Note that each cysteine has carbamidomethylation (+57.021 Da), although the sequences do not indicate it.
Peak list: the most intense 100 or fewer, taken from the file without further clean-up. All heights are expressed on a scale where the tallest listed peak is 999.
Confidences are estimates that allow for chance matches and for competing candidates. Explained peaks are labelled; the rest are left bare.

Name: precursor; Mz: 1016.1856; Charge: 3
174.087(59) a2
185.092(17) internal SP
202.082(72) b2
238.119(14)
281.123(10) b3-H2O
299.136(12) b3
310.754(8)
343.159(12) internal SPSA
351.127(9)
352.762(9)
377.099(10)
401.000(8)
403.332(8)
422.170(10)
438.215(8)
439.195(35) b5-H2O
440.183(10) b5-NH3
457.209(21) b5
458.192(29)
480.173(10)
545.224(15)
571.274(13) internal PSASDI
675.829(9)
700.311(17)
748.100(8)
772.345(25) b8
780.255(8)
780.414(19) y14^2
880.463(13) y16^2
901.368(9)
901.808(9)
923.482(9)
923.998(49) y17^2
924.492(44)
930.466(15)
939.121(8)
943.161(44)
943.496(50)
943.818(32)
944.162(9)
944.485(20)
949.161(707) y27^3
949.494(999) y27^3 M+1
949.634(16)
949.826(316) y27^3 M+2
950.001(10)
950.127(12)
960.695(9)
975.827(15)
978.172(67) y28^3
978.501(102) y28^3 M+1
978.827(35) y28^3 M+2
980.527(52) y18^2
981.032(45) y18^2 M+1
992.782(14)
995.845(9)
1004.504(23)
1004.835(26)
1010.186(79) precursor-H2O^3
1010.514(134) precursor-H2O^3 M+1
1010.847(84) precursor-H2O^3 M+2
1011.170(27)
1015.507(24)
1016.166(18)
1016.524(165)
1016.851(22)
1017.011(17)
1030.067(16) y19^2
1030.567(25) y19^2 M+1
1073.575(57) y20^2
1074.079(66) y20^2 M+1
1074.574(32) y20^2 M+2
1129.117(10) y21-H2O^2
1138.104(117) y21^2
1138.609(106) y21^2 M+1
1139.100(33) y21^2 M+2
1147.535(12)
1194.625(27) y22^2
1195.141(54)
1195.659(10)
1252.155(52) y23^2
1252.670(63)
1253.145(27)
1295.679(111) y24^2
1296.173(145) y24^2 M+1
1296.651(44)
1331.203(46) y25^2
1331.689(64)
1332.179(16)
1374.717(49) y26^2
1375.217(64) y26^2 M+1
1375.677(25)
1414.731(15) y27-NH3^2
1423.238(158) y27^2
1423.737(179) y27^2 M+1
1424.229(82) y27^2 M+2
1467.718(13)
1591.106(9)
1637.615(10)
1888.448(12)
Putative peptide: NSPSASDIESVLSTVGIESESERVEALIK
P(correct): 0.90
Alternative assignments: nothing close
Modified residues: none
Formula: C128H216N34O51
Monoisotopic mass: 3045.5354 Da
Bond coverage: 14 of 28
Protein: Large ribosomal subunit protein P2C (rpp203, O14317)
Location: 16-44
Precursor neutral mass: 3045.535 Da
Stretches of unproven order: T14-V15, G16-K29

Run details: The sample originates from Schizosaccharomyces pombe. Sample details: strain: h- cwf28-TAP::KanMX4; genotype: Cwf28 C-terminally TAP-tagged; material: tandem affinity purification eluate from cells; treatment: bait: Cwf28-TAP; medium: YE + 5S, 32 °C; extract: tandem affinity purification, tryptic digest. Protease for the digest: trypsin. Peptides were fragmented with HCD and the spectra were recorded on LTQ Orbitrap Elite.